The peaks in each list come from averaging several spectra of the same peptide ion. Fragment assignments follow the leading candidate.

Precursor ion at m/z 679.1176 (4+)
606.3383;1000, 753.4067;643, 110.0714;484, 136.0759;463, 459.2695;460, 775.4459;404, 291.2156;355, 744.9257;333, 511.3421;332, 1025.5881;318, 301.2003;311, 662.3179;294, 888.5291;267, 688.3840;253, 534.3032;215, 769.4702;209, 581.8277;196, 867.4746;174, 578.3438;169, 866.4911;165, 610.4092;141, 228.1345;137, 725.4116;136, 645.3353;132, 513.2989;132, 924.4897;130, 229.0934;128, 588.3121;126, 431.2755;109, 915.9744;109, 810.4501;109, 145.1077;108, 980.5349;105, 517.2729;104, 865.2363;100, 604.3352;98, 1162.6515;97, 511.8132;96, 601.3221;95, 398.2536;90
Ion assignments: 291.2156 -> y1, 534.3032 -> y3, 775.4459 -> y5, 888.5291 -> y6, 1025.5881 -> y7, 513.2989 -> y7²⁺, 1162.6515 -> y8, 581.8277 -> y8²⁺, 688.3840 -> y10²⁺, 744.9257 -> y11²⁺, 810.4501 -> y12²⁺, 867.4746 -> y13²⁺, 924.4897 -> y14²⁺, 459.2695 -> b3, 606.3383 -> b4, 753.4067 -> b5, 866.4911 -> b6, 980.5349 -> b7, 517.2729 -> y3-NH3, 645.3353 -> y4-NH3, 915.9744 -> y14-NH3²⁺, 431.2755 -> a3, 578.3438 -> a4, 725.4116 -> a5, 228.1345 -> int(LN), 229.0934 -> int(NN), 110.0714 -> imm H, 145.1077 -> intact tag
Interpretation: [iTRAQ4plex]-NSLFFLNNMINVHHILQNEK[iTRAQ4plex] (prob. 99%)
Chemical formula: C117[13C]6H193N33[15N]2O32S | Calculated monoisotopic mass: 2712.4414 Da | Residues the ladder does not order: N1-L3, N11-V12, L16-Q17, N18-E19

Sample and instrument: The analysed material came from Plasmodium falciparum. Peptides were fragmented with HCD.